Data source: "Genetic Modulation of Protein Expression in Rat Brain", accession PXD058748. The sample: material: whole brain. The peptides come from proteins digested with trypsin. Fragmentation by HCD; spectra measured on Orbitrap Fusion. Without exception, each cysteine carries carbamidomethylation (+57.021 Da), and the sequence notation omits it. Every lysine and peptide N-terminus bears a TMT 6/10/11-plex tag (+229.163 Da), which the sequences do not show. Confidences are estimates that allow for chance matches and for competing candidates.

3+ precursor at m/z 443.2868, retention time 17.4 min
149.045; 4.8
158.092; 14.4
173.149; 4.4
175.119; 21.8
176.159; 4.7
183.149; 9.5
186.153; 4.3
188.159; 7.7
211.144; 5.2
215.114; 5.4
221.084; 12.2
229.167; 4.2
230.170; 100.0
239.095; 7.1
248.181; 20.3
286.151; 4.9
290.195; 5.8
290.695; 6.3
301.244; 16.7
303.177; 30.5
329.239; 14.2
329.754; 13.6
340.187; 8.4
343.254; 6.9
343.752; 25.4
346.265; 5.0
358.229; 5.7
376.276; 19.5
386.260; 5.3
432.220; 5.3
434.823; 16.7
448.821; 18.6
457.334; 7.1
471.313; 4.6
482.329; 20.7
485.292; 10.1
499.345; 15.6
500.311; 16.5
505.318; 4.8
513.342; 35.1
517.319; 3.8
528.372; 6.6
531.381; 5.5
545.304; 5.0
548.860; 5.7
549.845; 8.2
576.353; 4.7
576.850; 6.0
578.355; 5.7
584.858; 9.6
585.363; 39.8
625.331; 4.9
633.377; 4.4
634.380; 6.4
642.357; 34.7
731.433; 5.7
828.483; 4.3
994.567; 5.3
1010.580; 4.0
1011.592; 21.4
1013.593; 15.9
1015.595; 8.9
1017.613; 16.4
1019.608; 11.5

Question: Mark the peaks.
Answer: 175.119: y1, 303.177: y3, 432.220: y4, 545.304: y5, 642.357: y6, 500.311: y7++, 329.239: b1, 343.752: b2++, 448.821: b4++, 513.342: b5++, 548.860: b6++, 158.092: y1-NH3, 215.114: y2-NH3, 286.151: y3-NH3, 625.331: y6-NH3, 301.244: a1, 340.187: int(PLE), 230.170: cleaved tag

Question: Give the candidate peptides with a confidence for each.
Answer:
- VKPLEAGR - near certain, 99%